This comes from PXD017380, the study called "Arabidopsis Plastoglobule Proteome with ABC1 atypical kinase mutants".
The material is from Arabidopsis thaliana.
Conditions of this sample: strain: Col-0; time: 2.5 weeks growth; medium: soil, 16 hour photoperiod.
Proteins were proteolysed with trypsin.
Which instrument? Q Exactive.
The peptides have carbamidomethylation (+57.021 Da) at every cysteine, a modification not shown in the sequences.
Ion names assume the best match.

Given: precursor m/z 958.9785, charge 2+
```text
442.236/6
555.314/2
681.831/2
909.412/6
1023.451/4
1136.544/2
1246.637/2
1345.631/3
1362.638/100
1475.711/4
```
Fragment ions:
442.236 b4
555.314 b5
681.831 y11^2
909.412 y7
1023.451 y8
1136.544 y9
1345.631 y11-NH3
1362.638 y11
1475.711 y12
Best candidate: VDINIPELNPEMDVYR
Estimated confidence: 0.90
Other possibilities: -
Modifications: none
Calculated mass: 1915.9350 Da
Intensity explained: 98%
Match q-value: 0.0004
Neutral mass: 1915.942 Da